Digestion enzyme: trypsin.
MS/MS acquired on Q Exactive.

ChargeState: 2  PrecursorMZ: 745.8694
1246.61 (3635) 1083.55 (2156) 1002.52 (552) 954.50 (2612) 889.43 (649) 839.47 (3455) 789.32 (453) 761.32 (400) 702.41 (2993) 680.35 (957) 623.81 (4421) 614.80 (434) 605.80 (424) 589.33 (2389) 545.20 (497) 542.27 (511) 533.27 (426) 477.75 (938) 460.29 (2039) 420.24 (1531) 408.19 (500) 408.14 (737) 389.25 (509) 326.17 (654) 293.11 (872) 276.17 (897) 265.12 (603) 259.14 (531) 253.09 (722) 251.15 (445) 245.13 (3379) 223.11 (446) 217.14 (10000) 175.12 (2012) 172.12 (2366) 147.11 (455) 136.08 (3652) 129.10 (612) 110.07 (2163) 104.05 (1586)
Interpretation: MIYEDHLEAITR (confidence 99%)
PTMs: none | Chemical formula: C65H103N17O21S | Error: +0.5 ppm | Intensity explained: 90% | Stretches of unproven order: none
Marked peaks:
1246.61 (3635)[y10] 1083.55 (2156)[y9] 1002.52 (552)[?] 954.50 (2612)[y8] 889.43 (649)[?] 839.47 (3455)[y7] 789.32 (453)[b6] 761.32 (400)[a6] 702.41 (2993)[y6] 680.35 (957)[y11(2+)] 623.81 (4421)[y10(2+)] 614.80 (434)[y10-H2O(2+)] 605.80 (424)[?] 589.33 (2389)[y5] 545.20 (497)[int. YEDH] 542.27 (511)[y9(2+)] 533.27 (426)[y9-H2O(2+)] 477.75 (938)[y8(2+)] 460.29 (2039)[y4] 420.24 (1531)[y7(2+)] 408.19 (500)[b3] 408.14 (737)[int. YED] 389.25 (509)[y3] 326.17 (654)[?] 293.11 (872)[int. YE] 276.17 (897)[y2] 265.12 (603)[int. YE-CO] 259.14 (531)[y2-NH3] 253.09 (722)[int. DH] 251.15 (445)[int. HL] 245.13 (3379)[b2] 223.11 (446)[?] 217.14 (10000)[a2] 175.12 (2012)[y1] 172.12 (2366)[?] 147.11 (455)[?] 136.08 (3652)[imm. Y] 129.10 (612)[?] 110.07 (2163)[imm. H] 104.05 (1586)[imm. M]